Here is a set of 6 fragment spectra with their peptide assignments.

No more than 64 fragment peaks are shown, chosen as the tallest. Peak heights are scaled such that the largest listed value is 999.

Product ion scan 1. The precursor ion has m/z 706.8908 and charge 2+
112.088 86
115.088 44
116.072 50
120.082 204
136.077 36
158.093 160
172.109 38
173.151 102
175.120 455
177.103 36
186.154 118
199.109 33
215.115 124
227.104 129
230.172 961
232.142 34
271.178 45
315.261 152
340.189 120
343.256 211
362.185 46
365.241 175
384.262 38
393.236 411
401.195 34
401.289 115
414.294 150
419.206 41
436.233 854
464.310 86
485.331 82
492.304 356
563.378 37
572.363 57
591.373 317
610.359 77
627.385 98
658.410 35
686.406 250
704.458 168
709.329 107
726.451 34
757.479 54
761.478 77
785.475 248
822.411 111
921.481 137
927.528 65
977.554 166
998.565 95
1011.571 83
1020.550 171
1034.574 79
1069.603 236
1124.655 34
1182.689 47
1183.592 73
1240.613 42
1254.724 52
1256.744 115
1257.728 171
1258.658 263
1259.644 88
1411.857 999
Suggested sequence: (+229.16)-YVVLGTDGFGR 0.99
Error: +0.6 ppm | Neutral mass: 1411.767 Da
Fragment assignments:
ion	m/z
y1	175.12
y2	232.14
y4	436.23
y7	709.33
y8	822.41
y9	921.48
y10	1020.55
b1	393.24
b2	492.30
b3	591.37
b4	704.46
b5	761.48
b7	977.55
b8	1034.57
y1-NH3	158.09
y2-NH3	215.12
y3-NH3	362.19
y4-NH3	419.21
a1	365.24
a2	464.31
a3	563.38
immonium R-NH3	112.09
immonium F	120.08
immonium Y	136.08
tag ion	230.17

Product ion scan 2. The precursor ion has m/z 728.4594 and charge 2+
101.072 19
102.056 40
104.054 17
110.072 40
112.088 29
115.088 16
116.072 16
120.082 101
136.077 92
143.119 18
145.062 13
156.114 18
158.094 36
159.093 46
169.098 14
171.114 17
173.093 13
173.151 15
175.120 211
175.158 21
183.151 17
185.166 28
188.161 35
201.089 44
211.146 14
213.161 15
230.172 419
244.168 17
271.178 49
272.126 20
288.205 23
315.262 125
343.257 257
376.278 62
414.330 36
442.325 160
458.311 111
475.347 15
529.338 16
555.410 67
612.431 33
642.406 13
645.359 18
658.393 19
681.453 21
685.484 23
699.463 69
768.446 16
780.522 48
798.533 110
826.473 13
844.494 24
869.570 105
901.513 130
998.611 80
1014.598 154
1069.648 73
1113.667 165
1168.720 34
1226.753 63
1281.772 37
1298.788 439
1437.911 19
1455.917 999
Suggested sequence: (+229.16)-LVLGSVAEAVIR 0.99
Error: +1.3 ppm | Neutral mass: 1454.904 Da
Fragment assignments:
ion	m/z
y1	175.12
y2	288.21
y4	458.31
y6	658.39
y8	844.49
y9	901.51
y10	1014.60
y11	1113.67
b1	343.26
b2	442.33
b3	555.41
b4	612.43
b5	699.46
b6	798.53
b7	869.57
b8	998.61
b9	1069.65
b10	1168.72
y1-NH3	158.09
y2-NH3	271.18
b5-H2O	681.45
b6-H2O	780.52
a1	315.26
a2	414.33
parent	1455.92
internal LG-CO	143.12
internal GS	145.06
internal LG	171.11
internal AE-CO	173.09
internal VL-CO	185.17
internal AE	201.09
internal VL	213.16
internal AEA	272.13
immonium E	102.06
immonium R-NH3	112.09
tag ion	230.17

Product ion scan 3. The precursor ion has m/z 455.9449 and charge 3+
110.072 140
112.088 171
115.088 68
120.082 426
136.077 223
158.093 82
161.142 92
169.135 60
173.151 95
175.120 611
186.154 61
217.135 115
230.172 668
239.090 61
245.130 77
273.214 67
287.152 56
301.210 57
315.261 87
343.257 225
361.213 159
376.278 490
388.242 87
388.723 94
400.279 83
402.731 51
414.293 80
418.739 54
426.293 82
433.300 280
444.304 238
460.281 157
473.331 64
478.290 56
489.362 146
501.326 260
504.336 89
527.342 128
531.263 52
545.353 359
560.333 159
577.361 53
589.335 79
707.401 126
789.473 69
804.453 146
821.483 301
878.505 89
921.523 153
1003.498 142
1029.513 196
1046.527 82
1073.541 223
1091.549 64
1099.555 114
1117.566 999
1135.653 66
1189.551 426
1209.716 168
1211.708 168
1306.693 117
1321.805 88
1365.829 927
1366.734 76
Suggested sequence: (+229.16)-LTTPFVFRR 0.99
Error: -0.2 ppm | Neutral mass: 1364.813 Da
Fragment assignments:
ion	m/z
y1	175.12
y3	478.29
y4	577.36
y6	821.48
b1	343.26
b2	444.30
b3	545.35
b5	789.47
y1-NH3	158.09
y3-H2O	460.28
y4-NH3	560.33
y5-NH3	707.40
y6-NH3	804.45
y6-NH3 2+	402.73
b2-H2O	426.29
b3-H2O	527.34
a1	315.26
parent	1365.83
immonium R-NH3	112.09
immonium F	120.08
tag ion	230.17

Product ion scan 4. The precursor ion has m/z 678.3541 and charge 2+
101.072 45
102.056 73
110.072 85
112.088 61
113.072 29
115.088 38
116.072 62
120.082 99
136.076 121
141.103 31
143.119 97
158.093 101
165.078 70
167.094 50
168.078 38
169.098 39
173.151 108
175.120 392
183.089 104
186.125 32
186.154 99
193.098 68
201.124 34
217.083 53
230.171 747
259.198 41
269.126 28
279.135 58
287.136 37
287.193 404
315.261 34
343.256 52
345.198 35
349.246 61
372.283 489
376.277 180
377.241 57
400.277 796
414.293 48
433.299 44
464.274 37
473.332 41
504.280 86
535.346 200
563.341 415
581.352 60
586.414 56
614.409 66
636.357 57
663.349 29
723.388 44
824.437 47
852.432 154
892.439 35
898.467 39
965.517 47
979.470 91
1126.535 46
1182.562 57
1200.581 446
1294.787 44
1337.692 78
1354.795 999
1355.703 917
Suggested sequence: (+229.16)-FSATSELSER 0.90
Error: +0.4 ppm | Neutral mass: 1354.694 Da
Fragment assignments:
ion	m/z
y1	175.12
y4	504.28
y8	892.44
y9	979.47
b1	377.24
b2	464.27
b4	636.36
b5	723.39
b6	852.43
b7	965.52
y1-NH3	158.09
y2-NH3	287.14
a1	349.25
a6	824.44
parent	1355.70
immonium E	102.06
immonium R-NH3	112.09
immonium F	120.08
tag ion	230.17

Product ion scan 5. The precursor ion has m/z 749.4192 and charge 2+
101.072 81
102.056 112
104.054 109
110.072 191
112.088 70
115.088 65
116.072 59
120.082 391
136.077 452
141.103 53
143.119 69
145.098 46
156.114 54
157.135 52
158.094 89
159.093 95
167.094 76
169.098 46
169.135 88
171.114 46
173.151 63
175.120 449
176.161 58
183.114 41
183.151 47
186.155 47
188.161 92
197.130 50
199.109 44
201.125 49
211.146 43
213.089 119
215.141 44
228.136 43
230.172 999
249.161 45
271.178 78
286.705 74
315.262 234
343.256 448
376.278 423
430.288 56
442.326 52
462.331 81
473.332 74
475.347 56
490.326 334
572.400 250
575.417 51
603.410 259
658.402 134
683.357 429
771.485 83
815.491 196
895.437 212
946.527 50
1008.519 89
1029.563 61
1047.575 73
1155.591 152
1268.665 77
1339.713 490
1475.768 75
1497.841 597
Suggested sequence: (+229.16)-LFLPDMTYLR 0.99
Error: -1.7 ppm | Neutral mass: 1496.824 Da
Fragment assignments:
ion	m/z
y1	175.12
y5	683.36
y7	895.44
y8	1008.52
y9	1155.59
b1	343.26
b2	490.33
b3	603.41
b5	815.49
b6	946.53
b7	1047.58
y1-NH3	158.09
y2-NH3	271.18
b7-H2O	1029.56
a1	315.26
a2	462.33
a3	575.42
parent	1497.84
internal LP-CO	183.15
internal LP	211.15
internal PD	213.09
immonium M	104.05
immonium R-NH3	112.09
immonium F	120.08
immonium Y	136.08
tag ion	230.17

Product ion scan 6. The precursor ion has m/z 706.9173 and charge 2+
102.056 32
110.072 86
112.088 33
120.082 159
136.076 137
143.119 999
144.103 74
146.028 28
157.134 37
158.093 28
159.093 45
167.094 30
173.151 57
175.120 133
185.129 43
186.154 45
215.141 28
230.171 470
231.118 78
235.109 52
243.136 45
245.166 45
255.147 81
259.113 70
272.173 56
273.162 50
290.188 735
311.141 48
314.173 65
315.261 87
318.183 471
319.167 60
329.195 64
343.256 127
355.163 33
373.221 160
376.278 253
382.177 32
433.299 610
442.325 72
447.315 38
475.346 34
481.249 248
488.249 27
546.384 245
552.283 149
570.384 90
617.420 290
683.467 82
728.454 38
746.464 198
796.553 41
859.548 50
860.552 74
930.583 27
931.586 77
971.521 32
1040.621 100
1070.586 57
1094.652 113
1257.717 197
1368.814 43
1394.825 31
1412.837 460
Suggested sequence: (+229.16)-LVQLLEDTPR 0.90
Error: -2.6 ppm | Neutral mass: 1411.820 Da
Fragment assignments:
ion	m/z
y1	175.12
y2	272.17
y3	373.22
y4	488.25
y8	971.52
y9	1070.59
b1	343.26
b2	442.33
b3	570.38
b4	683.47
b5	796.55
b7	1040.62
y1-NH3	158.09
y2-NH3	255.15
a1	315.26
parent	1412.84
immonium E	102.06
immonium R-NH3	112.09
tag ion	230.17

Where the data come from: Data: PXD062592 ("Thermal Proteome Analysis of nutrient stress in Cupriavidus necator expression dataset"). The origin of the sample is Cupriavidus necator H16. The proteins had been digested by trypsin. Spectra were acquired on Q Exactive. These are deconvoluted peaks, so an ion of higher charge, the precursor included, can appear at its 1+ m/z.